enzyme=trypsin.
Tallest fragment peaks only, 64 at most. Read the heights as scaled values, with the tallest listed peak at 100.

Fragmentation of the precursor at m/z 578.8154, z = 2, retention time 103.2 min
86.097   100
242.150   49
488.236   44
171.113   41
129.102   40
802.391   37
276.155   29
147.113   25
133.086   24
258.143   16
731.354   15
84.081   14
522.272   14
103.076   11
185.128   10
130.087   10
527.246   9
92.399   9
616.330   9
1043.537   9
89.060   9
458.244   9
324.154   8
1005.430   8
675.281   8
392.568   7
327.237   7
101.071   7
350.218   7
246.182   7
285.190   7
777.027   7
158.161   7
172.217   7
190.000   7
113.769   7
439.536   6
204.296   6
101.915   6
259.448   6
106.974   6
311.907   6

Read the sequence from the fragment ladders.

The precursor has m/z 578.8154 and charge 2+, which gives a neutral mass of 1155.616 Da.

Starting from water plus a proton (19.018), the y series reads from the C-terminus:
y1 147.113: +128.095 = K
y2 276.155: +129.042 = E
y4 488.236: +212.081 = perhaps D + P (order unknown)
y5 616.330: +128.094 = K
y6 731.354: +115.024 = D
y7 802.391: +71.037 = A
y? 1043.537: +241.146 = perhaps L/I + Q (order unknown)
MH+ exceeds the last y ion by 113.09, corresponding to L/I

For the b series, read from the N-terminus and start from a proton (1.007):
b2 171.113: +170.106 = perhaps A + V, or G + L/I (order unknown)
b3 242.150: +71.037 = A

Across the two ladders, b 171.113 to the complement of y 1043.537: 57.02 = G
Across the two ladders, b 242.150 to the complement of y 802.391: 113.09 = L/I

Together the steps give LGALADK[212.081]EK, with each open stretch written as its mass. L = Leu or Ile.

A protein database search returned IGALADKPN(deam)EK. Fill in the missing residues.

212.081 = PN(deam) (calculated 212.080)
The whole peptide comes to 1155.614 Da, against 1155.616 measured.

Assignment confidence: 98%
Marked peaks: 84.08 = immonium K-NH3 | 86.10 = immonium L/I | 129.10 = y1-H2O | 130.09 = y1-NH3 | 147.11 = y1 | 171.11 = b2 | 185.13 = int AL | 242.15 = b3 | 258.14 = y2-H2O | 276.16 = y2 | 458.24 = y8++ | 488.24 = y4 | 522.27 = y10++ | 616.33 = y5 | 731.35 = y6 | 802.39 = y7 | 1043.54 = y10